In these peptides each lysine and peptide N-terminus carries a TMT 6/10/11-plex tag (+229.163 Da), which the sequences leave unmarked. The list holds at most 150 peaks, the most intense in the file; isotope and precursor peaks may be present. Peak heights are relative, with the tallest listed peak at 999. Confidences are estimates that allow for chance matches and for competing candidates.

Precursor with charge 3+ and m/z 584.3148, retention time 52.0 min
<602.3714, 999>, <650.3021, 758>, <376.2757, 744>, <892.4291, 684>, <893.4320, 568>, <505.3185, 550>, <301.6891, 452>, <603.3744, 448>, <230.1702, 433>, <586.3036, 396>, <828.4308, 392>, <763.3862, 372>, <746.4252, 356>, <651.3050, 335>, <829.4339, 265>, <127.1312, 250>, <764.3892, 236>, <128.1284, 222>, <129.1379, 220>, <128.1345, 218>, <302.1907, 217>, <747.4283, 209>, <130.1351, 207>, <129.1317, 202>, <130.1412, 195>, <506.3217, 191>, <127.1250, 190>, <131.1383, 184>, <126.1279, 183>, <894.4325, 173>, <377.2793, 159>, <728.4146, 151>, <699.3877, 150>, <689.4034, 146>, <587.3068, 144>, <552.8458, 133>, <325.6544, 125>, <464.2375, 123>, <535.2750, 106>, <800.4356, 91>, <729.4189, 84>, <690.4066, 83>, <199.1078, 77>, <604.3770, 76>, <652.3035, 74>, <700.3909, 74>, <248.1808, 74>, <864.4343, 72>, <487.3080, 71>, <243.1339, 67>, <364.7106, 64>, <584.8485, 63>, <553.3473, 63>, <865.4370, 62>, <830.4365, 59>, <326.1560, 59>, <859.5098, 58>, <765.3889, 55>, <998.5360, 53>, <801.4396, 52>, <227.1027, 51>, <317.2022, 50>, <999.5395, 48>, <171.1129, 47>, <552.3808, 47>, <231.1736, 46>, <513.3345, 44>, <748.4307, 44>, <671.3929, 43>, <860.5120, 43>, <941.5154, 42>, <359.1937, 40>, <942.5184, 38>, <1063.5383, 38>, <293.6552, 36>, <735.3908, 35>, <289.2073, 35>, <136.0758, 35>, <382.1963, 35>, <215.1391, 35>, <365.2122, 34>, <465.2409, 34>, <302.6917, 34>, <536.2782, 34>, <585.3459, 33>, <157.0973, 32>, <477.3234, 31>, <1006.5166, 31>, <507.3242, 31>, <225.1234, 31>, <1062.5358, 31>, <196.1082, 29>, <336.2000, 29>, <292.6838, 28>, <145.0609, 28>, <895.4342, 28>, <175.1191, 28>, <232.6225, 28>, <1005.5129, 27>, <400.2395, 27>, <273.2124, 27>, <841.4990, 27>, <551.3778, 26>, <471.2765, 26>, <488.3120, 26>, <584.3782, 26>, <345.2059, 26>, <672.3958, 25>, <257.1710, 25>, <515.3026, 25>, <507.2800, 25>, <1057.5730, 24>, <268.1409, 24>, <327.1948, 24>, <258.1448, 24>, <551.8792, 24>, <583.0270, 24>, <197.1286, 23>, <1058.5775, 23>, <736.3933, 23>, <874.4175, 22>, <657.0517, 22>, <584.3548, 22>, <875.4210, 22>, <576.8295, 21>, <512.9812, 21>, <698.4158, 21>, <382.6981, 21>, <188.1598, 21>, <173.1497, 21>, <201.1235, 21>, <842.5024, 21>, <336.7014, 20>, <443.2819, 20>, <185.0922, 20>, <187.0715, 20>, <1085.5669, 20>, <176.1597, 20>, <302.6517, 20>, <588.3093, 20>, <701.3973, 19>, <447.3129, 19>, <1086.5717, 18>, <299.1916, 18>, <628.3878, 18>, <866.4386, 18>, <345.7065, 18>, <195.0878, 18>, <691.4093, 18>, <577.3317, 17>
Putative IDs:
1. SM(ox)ADLELGSPEK: very high, 99%
Calculated monoisotopic mass: 1749.9224 Da; Precursor error: +0.1 ppm; Intensity explained: 90%; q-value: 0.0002; Protein: 3',5'-cyclic-AMP phosphodiesterase (dnc, P12252)
Fragment annotation: tag reporter = 126.13; tag reporter = 127.13; tag reporter = 127.13; tag reporter = 128.13; tag reporter = 128.13; tag reporter = 129.13; tag reporter = 129.14; tag reporter = 130.14; tag reporter = 130.14; tag reporter = 131.14; internal-GS = 145.06; internal-SP-CO = 157.10; internal-LG = 171.11; internal-SP = 185.09; internal-AD = 187.07; internal-PE-CO = 199.11; internal-LE-CO = 215.14; internal-LE-H2O = 225.12; internal-PE = 227.10; whole tag = 230.17; whole tag isotope = 231.17; internal-LE = 243.13; internal-LGS = 258.14; a(1)+ = 289.21; y(3)-H2O++ = 292.68; y(3)++ = 301.69; y(3)++ isotope = 302.19; y(3)++ 2nd isotope = 302.69; b(1)+ = 317.20; y(4)-H2O++ = 336.20; y(4)-H2O++ isotope = 336.70; y(4)++ = 345.21; y(4)++ isotope = 345.71; y(5)-H2O++ = 364.71; y(5)-H2O++ isotope = 365.21; y(1)+ = 376.28; y(1)+ isotope = 377.28; b(2)-CH4SO+ = 400.24; b(2)+ = 464.24; b(2)+ isotope = 465.24; b(3)-CH4SO+ = 471.28; y(2)-H2O+ = 487.31; y(2)-H2O+ isotope = 488.31; y(2)+ = 505.32; y(2)+ isotope = 506.32; a(3)+ = 507.28; y(2)+ 2nd isotope = 507.32; b(3)+ = 535.28; b(3)+ isotope = 536.28; b(4)-CH4SO+ = 586.30; b(4)-CH4SO+ isotope = 587.31; b(4)-CH4SO+ 2nd isotope = 588.31; y(3)+ = 602.37; y(3)+ isotope = 603.37; y(3)+ 2nd isotope = 604.38; b(4)+ = 650.30; b(4)+ isotope = 651.31; b(4)+ 2nd isotope = 652.30; y(4)-H2O+ = 671.39; y(4)-H2O+ isotope = 672.40; y(4)+ = 689.40; y(4)+ isotope = 690.41; y(4)+ 2nd isotope = 691.41; b(5)-CH4SO+ = 699.39; b(5)-CH4SO+ isotope = 700.39; b(5)-CH4SO+ 2nd isotope = 701.40; y(5)-H2O+ = 728.41; y(5)-H2O+ isotope = 729.42; a(5)+ = 735.39; a(5)+ isotope = 736.39; y(5)+ = 746.43; y(5)+ isotope = 747.43; y(5)+ 2nd isotope = 748.43; b(5)+ = 763.39; b(5)+ isotope = 764.39; b(5)+ 2nd isotope = 765.39; b(6)-CH4SO+ = 828.43; b(6)-CH4SO+ isotope = 829.43; b(6)-CH4SO+ 2nd isotope = 830.44; y(6)-H2O+ = 841.50; y(6)-H2O+ isotope = 842.50; y(6)+ = 859.51; y(6)+ isotope = 860.51; a(6)+ = 864.43; a(6)+ isotope = 865.44; a(6)+ 2nd isotope = 866.44; b(6)-H2O+ = 874.42; b(6)-H2O+ isotope = 875.42; b(6)+ = 892.43; b(6)+ isotope = 893.43; b(6)+ 2nd isotope = 894.43; b(6)+ 3rd isotope = 895.43; b(7)-CH4SO+ = 941.52; b(7)-CH4SO+ isotope = 942.52; b(8)-CH4SO+ = 998.54; b(8)-CH4SO+ isotope = 999.54; b(7)+ = 1005.51; b(7)+ isotope = 1006.52; b(8)+ = 1062.54; b(8)+ isotope = 1063.54; b(9)-CH4SO+ = 1085.57; b(9)-CH4SO+ isotope = 1086.57

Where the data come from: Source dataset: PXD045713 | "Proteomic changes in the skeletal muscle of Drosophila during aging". The analysed material came from Drosophila melanogaster. The study asks how the skeletal muscle proteome of Drosophila changes with age, as part of work on the ubiquitin-conjugating enzyme UBE2D/eff in proteostasis. Thoraces from young (1-week) and old (8-week) male w1118 flies (5 biological replicates each) were TMT-labelled, pooled and fractionated, so every run holds all samples. Sample conditions: run type: fraction series; strain: w1118; material: thorax (skeletal muscle), male; mixed conditions: age 1 week and 8 weeks; fraction: 13. Enzyme used for proteolysis: trypsin. Note that the data were acquired on Orbitrap Fusion with HCD fragmentation.